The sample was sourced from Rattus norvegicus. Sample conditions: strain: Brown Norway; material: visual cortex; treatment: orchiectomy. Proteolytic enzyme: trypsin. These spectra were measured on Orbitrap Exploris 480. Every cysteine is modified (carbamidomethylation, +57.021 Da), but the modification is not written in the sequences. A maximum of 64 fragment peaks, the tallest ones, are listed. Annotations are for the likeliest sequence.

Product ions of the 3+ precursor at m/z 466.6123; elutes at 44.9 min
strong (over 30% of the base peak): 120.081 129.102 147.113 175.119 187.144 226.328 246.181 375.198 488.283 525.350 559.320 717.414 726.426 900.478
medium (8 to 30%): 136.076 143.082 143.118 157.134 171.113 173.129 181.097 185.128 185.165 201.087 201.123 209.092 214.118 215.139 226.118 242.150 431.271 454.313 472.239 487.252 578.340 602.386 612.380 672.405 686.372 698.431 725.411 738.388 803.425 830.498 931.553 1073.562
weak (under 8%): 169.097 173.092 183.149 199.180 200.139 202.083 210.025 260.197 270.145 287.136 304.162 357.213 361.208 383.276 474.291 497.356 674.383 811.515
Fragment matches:
175.12 → y1
287.14 → y2-NH3
304.16 → y2
375.20 → y3
383.28 → b3
454.31 → b4
488.28 → y4
497.36 → a5
525.35 → b5
559.32 → y5
612.38 → b6
672.41 → y6
698.43 → a7
726.43 → b7
Rank 1: RIIAASNIALAER
How sure: 99%
Also possible: none
Modifications: none
Elemental formula: C60H108N20O18
Theoretical neutral mass: 1396.8150 Da
Precursor mass error: +0.0 ppm
Intensity explained: 33%
Bonds covered: 10 of 12
Source protein: Inositol monophosphatase 1 (Impa1, P97697)
Location: 249-261